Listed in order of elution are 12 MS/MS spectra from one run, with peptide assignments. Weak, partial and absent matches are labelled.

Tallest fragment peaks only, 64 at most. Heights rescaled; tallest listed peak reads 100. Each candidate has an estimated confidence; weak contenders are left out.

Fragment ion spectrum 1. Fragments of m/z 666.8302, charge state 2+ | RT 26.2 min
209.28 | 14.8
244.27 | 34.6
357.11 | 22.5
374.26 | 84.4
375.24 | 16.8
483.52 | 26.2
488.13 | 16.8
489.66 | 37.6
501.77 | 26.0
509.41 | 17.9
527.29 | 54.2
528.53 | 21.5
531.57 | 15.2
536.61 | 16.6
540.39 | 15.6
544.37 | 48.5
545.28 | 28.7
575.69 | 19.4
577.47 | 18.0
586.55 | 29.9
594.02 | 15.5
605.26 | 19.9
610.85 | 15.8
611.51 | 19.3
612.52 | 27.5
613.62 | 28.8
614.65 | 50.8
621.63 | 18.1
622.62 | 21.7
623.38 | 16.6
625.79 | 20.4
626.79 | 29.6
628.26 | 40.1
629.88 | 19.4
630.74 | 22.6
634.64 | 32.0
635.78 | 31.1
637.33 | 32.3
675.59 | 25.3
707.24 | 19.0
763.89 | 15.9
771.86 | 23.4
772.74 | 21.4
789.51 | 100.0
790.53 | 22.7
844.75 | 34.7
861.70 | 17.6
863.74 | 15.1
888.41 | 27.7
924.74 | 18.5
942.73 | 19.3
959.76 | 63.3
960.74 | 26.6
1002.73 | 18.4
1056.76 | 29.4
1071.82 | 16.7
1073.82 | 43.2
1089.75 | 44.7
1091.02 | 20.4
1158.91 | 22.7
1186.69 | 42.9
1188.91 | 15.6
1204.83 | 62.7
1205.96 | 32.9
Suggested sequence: KDSNVNWN[+0.9840]NLK
Confidence: highly likely
Close rivals: KDSNVNWNN[+0.9840]LK (less likely)
Theoretical neutral mass: 1331.6470 Da
Peak labels (top candidate): b2 244.27 | y3 374.26 | y3 M+1 375.24 | y4 489.66 | b5 544.37 | b10²⁺ or y10-H2O²⁺ 594.02 | y5 675.59 | y6 789.51 | y6 M+1 790.53 | b7 844.75 | y7 888.41 | b8 959.76 | b8 M+1 960.74 | y8 1002.73 | b9 1073.82 | y9 1089.75 | b10 1186.69 | y10 1204.83 | y10 M+1 1205.96

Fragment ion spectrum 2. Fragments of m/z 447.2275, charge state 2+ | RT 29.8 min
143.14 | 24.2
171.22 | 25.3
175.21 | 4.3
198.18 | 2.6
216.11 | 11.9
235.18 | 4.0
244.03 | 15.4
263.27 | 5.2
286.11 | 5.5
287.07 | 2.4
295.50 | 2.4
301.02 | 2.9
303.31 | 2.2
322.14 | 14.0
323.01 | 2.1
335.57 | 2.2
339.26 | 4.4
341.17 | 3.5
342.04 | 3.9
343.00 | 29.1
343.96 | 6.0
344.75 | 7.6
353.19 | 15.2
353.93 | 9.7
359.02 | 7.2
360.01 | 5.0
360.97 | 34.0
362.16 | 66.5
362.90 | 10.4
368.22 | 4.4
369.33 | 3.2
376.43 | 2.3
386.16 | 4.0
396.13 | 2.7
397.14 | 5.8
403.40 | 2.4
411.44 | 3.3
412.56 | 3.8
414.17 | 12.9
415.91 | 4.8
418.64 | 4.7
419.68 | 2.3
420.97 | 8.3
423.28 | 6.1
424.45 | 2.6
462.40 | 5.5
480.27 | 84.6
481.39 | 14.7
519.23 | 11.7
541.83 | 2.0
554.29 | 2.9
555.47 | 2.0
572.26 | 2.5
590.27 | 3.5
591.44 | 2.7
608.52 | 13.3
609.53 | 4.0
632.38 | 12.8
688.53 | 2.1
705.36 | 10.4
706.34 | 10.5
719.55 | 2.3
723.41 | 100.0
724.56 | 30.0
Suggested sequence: GLN[+0.9840]QGTFR
Confidence: almost certain
Close rivals: nothing close
Theoretical neutral mass: 892.4403 Da
Peak labels: a2 143.14 | b2 171.22 | y1 175.21 | b3 286.11 | y2 322.14 | y6²⁺ 362.16 | b4-NH3 397.14 | b4 414.17 | y3 423.28 | y4 480.27 | y4 M+1 481.39 | b6-H2O 554.29 | b6 572.26 | y5-H2O 590.27 | y5 608.52 | y5 M+1 609.53 | y6-H2O 705.36 | y6-NH3 706.34 | y6 723.41 | y6 M+1 724.56

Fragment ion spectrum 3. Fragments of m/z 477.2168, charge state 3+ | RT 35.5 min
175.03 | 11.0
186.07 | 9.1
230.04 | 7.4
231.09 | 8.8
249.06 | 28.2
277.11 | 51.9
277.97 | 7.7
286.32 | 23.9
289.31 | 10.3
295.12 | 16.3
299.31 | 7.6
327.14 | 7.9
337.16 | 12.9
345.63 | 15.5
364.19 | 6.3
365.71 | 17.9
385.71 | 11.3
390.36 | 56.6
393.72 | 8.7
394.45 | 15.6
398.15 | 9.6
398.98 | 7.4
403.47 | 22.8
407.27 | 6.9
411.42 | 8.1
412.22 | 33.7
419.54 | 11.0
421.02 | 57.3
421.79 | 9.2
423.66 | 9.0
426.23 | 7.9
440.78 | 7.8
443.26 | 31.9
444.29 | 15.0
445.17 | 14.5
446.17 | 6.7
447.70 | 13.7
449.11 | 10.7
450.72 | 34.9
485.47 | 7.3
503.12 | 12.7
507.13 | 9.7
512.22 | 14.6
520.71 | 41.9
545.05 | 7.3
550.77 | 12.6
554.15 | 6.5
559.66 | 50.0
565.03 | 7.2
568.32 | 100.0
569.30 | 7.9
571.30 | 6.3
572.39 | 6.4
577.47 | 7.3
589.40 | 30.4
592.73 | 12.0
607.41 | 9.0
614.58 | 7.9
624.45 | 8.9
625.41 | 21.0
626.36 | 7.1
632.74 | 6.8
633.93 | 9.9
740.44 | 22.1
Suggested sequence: FESNFN[+0.9840]TQATNR
Confidence: more likely than not
Close rivals: FESN[+0.9840]FNTQATNR (less likely)
Peak labels (top candidate): b2 277.11 | y2 289.31 | b3 364.19 | y3 390.36 | y7²⁺ 403.47 | b7-H2O²⁺ 412.22 | b8²⁺ 485.47 | b9²⁺ 520.71 | y5-NH3 572.39 | y10²⁺ 577.47 | y5 589.40 | b5-H2O 607.41 | b5 625.41 | b5 M+1 626.36 | b6 740.44

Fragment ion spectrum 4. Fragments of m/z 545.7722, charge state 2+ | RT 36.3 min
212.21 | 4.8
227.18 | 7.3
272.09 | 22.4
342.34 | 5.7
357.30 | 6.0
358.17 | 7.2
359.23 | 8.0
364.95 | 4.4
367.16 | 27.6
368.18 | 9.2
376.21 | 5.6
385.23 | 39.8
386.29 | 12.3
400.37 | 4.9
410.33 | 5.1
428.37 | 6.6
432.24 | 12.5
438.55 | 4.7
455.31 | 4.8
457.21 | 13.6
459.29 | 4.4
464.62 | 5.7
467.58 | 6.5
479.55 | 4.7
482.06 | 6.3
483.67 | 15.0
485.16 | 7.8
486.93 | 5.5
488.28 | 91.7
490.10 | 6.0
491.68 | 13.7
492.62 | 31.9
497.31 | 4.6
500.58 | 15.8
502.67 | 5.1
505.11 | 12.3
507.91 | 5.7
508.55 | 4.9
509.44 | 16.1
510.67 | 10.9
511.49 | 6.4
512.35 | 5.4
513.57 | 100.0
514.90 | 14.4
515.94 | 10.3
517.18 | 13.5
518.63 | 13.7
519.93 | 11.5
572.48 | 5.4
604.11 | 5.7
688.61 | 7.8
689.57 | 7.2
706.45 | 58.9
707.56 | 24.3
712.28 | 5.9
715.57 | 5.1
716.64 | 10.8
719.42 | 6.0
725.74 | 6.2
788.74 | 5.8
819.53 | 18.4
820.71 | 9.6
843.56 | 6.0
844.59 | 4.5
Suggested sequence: C[+39.9949]KIC[+57.0215]GLQTK
Confidence: about even
Close rivals: nothing close
Peak labels: b2 272.09 | a3 357.30 | y3-NH3 359.23 | b3-H2O 367.16 | y3 376.21 | b3 385.23 | b3 M+1 386.29 | y6 706.45 | y6 M+1 707.56 | b6 715.57 | y7 819.53 | y7 M+1 820.71 | b7 843.56

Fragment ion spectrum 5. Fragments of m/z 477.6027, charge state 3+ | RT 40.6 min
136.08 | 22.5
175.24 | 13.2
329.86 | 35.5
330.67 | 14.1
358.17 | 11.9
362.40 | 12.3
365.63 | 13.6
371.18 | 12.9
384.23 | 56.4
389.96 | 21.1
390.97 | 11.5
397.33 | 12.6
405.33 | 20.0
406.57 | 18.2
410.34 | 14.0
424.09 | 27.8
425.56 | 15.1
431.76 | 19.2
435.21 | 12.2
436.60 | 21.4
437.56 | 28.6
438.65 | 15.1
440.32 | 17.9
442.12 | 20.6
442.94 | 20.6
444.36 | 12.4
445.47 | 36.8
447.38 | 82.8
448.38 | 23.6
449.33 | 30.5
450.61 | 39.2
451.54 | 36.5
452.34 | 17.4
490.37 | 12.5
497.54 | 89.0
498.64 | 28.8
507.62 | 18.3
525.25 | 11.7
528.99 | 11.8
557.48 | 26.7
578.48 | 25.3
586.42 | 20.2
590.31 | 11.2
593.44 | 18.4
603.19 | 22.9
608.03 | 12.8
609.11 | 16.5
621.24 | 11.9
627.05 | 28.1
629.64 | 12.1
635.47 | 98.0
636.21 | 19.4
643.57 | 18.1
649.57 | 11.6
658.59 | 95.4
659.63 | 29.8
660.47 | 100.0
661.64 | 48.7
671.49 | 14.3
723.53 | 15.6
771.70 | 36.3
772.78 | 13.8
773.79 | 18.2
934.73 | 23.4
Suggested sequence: RNLIYITC[+57.0215]HLK
Confidence: almost certain
Close rivals: nothing close
Theoretical neutral mass: 1429.7864 Da
Peak labels: y5²⁺ 329.86 | b3 384.23 | y3 397.33 | b4 497.54 | b4 M+1 498.64 | y4 557.48 | b9²⁺ 586.42 | y5 658.59 | y5 M+1 659.63 | b5 660.47 | b5 M+1 661.64 | y6 771.70 | y6 M+1 772.78 | b6 773.79 | y7 934.73

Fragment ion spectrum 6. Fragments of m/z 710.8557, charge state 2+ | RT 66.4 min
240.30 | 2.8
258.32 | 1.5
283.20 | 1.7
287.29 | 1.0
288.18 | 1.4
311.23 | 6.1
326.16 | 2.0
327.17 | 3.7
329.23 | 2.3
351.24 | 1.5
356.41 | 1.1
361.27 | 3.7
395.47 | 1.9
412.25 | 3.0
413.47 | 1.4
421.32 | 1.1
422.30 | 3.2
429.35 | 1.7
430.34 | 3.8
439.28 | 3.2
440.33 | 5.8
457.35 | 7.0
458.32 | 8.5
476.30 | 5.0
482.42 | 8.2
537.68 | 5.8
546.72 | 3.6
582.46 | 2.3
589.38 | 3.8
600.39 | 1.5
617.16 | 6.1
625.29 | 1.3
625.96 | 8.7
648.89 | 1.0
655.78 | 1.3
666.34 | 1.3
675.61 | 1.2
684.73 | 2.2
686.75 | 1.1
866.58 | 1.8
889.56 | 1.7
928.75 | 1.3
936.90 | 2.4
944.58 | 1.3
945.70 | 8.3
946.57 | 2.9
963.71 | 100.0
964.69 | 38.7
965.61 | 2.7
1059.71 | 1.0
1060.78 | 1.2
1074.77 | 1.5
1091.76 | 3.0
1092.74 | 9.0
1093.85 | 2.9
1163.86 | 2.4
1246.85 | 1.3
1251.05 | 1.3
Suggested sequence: GLSAQ[+0.9840]PYNLDSVR
Confidence: about even
Close rivals: GLSAQPYN[+0.9840]LDSVR (about even)
Peak labels (top candidate): b3-H2O 240.30 | b4-H2O 311.23 | b4 329.23 | y3 361.27 | a5 430.34 | b5-H2O 440.33 | b5 458.32 | y4 476.30 | y8²⁺ 482.42 | y10²⁺ 582.46 | y5 589.38 | y11²⁺ 625.96 | b9 945.70 | y8 963.71 | y8 M+1 964.69 | y9 1092.74 | y9 M+1 1093.85

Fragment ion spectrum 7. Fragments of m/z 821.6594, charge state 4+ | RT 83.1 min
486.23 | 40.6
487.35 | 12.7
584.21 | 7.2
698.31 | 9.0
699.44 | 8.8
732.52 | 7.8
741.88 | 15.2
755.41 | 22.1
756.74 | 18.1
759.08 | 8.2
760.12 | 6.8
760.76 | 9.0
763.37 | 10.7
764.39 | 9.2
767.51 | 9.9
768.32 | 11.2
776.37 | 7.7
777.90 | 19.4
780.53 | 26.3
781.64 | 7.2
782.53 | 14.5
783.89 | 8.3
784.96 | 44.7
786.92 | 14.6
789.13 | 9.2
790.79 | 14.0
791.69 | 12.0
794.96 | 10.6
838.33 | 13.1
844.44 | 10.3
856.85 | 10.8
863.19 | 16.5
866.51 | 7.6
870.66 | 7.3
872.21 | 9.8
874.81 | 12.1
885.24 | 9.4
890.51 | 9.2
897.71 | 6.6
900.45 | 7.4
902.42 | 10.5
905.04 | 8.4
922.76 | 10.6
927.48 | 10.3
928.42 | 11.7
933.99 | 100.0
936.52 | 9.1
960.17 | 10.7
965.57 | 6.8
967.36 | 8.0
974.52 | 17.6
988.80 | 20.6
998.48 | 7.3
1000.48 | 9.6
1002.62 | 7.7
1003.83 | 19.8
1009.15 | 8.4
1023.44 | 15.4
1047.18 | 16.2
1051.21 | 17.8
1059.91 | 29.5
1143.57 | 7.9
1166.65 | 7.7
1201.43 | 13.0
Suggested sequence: FAGDNRN[+0.9840]LIYITC[+57.0215]HLKVTPADQGPDPQNK
Confidence: about even
Close rivals: FAGDN[+0.9840]RNLIYITC[+57.0215]HLKVTPADQGPDPQNK (about even)
Peak labels (top candidate): y4 486.23 | y4 M+1 487.35 | y6 698.31 | y7 755.41 | b7 776.37 | y8-NH3 866.51 | y9 998.48 | b9 1002.62 | y18²⁺ or y26³⁺ 1003.83 | b17²⁺ 1009.15 | b18²⁺ or y19²⁺ 1059.91 | b20²⁺ 1143.57 | y11 1166.65 | b21²⁺ 1201.43

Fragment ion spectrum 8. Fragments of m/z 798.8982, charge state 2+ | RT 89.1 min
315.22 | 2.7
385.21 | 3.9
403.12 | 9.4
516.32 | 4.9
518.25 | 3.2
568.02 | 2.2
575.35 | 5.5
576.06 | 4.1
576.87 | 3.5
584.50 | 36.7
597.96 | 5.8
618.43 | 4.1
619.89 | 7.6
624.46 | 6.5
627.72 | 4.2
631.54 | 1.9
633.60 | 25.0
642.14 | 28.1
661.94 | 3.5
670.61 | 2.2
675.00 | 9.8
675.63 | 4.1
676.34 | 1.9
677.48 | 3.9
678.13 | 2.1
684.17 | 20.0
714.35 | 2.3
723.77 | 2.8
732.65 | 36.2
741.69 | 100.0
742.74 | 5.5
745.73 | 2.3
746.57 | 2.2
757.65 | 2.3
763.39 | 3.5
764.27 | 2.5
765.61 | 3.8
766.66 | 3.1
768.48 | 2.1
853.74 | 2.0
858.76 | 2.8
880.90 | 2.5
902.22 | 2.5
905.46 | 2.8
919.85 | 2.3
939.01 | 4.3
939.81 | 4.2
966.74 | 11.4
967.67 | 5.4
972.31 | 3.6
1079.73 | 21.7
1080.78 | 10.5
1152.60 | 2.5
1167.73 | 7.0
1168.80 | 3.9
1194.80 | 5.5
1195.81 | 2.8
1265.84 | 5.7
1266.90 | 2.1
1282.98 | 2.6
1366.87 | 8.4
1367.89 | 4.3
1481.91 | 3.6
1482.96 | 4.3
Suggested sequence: GWAPPDKTIIN[+0.9840]ATDP
Confidence: almost certain
Close rivals: nothing close
Theoretical neutral mass: 1595.7831 Da
Peak labels: b3 315.22 | y5 518.25 | y11-H2O²⁺ 584.50 | b6 624.46 | y6 631.54 | y12²⁺ 642.14 | b13-H2O²⁺ 675.00 | y13²⁺ 677.48 | b13²⁺ 684.17 | b14-H2O²⁺ 732.65 | b14²⁺ 741.69 | b9 966.74 | b9 M+1 967.67 | b10 1079.73 | b10 M+1 1080.78 | y11-H2O 1167.73 | b11 1194.80 | b11 M+1 1195.81 | b12 1265.84 | b12 M+1 1266.90 | b13 1366.87 | b13 M+1 1367.89 | b14 1481.91

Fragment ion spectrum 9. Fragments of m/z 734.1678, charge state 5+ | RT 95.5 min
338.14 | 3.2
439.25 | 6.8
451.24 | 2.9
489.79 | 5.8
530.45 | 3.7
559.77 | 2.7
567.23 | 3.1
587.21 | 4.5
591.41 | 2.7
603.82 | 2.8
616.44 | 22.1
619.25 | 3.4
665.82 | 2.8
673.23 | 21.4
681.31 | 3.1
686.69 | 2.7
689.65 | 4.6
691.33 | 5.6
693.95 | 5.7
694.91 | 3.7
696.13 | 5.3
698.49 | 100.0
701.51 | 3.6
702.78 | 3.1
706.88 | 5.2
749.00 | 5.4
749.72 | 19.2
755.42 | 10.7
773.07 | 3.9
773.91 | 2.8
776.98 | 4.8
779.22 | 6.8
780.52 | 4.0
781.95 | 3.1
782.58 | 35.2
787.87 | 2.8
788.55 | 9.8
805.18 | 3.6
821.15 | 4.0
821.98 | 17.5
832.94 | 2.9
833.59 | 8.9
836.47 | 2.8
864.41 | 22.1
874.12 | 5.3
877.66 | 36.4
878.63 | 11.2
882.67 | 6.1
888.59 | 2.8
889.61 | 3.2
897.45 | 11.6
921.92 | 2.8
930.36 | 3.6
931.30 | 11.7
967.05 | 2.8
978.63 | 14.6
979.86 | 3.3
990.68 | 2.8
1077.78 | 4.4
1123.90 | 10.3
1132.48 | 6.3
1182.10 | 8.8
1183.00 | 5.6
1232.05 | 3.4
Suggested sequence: HSSLNAAHN[+0.9840]TVTFAAGLHEC[+57.0215]GSVVQVTPDTLIYR
Confidence: about even
Close rivals: HSSLNAAHNTVTFAAGLHEC[+57.0215]GSVVQVTPDTLIYR selected as M+1 (less likely); HSSLN[+0.9840]AAHNTVTFAAGLHEC[+57.0215]GSVVQVTPDTLIYR (less likely)
Peak labels (top candidate): y2 338.14 | y3 451.24 | b7 681.31 | b22³⁺ 755.42 | y6 780.52 | b23³⁺ 788.55 | b25³⁺ 864.41 | y7 877.66 | y7 M+1 878.63 | b26³⁺ 897.45 | y8 978.63 | y9 1077.78 | b22-H2O²⁺ or b22-NH3²⁺ 1123.90 | b22²⁺ 1132.48 | b23²⁺ 1182.10

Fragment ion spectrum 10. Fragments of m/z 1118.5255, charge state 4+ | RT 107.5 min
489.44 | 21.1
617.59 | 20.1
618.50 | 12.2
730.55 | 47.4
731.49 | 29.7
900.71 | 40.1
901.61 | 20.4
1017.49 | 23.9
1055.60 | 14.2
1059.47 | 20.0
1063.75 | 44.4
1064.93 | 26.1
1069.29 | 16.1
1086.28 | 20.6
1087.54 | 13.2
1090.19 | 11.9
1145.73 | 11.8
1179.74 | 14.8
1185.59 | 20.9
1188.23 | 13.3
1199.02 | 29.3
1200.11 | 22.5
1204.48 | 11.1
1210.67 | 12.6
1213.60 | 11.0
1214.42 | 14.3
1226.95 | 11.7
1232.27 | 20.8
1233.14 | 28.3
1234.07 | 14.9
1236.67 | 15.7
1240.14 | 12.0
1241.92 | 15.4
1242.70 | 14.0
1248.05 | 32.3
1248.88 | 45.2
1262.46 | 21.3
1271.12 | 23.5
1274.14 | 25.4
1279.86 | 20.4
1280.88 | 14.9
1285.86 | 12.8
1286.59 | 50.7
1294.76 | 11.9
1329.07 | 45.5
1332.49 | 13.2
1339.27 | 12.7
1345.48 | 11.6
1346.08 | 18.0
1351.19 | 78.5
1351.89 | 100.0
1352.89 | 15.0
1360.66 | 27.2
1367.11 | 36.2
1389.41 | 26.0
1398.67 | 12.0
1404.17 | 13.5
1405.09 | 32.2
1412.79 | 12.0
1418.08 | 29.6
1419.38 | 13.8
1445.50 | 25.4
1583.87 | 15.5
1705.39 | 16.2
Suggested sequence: GYSLGNWVC[+57.0215]AAKFESNFNTQATNRNTDGSTDYGILQINSR selected as M+1
Confidence: more likely than not
Close rivals: GYSLGNWVC[+57.0215]AAKFESNFNTQATNRN[+0.9840]TDGSTDYGILQINSR (less likely)
Peak labels (top candidate): y4 489.44 | y5 617.59 | y6 730.55 | y8 900.71 | y8 M+1 901.61 | y28³⁺ 1055.60 | y9 1063.75 | y9 M+1 1064.93 | b11 1179.74 | y32³⁺ 1199.02 | b34³⁺ 1248.05 | y11 1279.86 | y11 M+1 1280.88 | b14 1583.87

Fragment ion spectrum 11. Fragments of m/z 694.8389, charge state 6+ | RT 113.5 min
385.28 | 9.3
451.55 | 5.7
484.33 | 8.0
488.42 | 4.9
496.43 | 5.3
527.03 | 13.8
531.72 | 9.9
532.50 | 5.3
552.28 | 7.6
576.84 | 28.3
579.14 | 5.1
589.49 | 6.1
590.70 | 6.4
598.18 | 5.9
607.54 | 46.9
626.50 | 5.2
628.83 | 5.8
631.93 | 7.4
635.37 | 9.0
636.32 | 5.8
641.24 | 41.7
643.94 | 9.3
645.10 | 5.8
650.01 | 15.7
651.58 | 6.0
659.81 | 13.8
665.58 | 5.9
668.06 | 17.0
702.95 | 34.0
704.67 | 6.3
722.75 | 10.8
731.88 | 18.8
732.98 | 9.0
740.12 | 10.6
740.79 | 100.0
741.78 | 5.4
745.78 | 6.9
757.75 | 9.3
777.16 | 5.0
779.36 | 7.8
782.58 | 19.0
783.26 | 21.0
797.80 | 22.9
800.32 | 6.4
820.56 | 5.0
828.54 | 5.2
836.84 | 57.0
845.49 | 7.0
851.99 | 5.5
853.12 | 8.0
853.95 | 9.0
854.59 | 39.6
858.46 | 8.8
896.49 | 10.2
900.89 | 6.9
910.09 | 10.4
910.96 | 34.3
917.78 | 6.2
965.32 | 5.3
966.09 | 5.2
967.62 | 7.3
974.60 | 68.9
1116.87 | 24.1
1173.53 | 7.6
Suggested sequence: LM[+15.9949]SDDW[+31.9898]STERPFTGFQLGDILNIQAEVSTENHVPLR
Confidence: less likely
Close rivals: nothing close
Peak labels: y3 385.28 | y4 484.33 | y9²⁺ 527.03 | b10²⁺ 635.37 | y11²⁺ 641.24 | b12²⁺ 757.75 | b14²⁺ 836.84 | y15²⁺ 853.95 | b15²⁺ 910.09 | y16²⁺ 910.96 | b19²⁺ 1116.87

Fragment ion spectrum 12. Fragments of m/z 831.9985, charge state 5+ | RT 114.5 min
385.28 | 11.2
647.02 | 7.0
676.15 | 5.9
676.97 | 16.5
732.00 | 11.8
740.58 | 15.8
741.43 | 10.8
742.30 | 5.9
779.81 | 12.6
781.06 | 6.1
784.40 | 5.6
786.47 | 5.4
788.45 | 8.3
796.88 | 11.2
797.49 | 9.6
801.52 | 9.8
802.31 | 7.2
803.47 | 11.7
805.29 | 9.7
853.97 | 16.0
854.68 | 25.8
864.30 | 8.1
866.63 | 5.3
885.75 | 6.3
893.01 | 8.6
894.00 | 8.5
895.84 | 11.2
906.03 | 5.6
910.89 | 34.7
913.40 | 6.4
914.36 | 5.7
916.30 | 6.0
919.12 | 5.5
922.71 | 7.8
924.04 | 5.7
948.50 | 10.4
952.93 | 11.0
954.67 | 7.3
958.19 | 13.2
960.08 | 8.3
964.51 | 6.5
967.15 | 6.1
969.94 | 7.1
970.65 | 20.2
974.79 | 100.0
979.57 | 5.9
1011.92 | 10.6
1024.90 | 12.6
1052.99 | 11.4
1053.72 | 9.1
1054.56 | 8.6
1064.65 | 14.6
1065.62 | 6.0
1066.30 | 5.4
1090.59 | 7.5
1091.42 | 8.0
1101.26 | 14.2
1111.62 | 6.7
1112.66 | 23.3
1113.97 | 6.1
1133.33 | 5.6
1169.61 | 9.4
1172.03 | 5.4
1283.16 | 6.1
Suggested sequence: LM[+15.9949]SDDWSTERPFTGFQLGDILNIQAEVSTENHVPLR with an aluminium ion in place of three protons (+23.958 Da); the site is not settled
Confidence: about even
Close rivals: nothing close
Peak labels: y3 385.28 | y14²⁺ 796.88 | y15²⁺ 853.97 | y7 864.30 | b15²⁺ 906.03 | y16²⁺ 910.89 | y8-NH3 948.50 | y17²⁺ 967.15 | b16²⁺ 969.94 | y18²⁺ 1024.90 | y19²⁺ 1052.99 | b19²⁺ 1112.66

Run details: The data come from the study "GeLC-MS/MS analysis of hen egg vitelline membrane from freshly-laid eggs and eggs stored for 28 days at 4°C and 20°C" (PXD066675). Organism(s): Gallus gallus. The study asks how the proteome of the hen egg vitelline membrane changes during 28 days of egg storage at 4 °C and at 20 °C. Membranes from freshly laid eggs and from stored eggs were pooled (six pools of four eggs per condition) and analysed by label-free GeLC-MS/MS in technical triplicate. The sample: strain: Lohmann Tradition laying hens; material: egg vitelline membrane; time: 28 days storage; treatment: storage at 20 °C. Digestion protease: trypsin. What were the spectra measured on? LTQ Orbitrap Velos. MS2 resolution: low (0.5 m/z tolerance).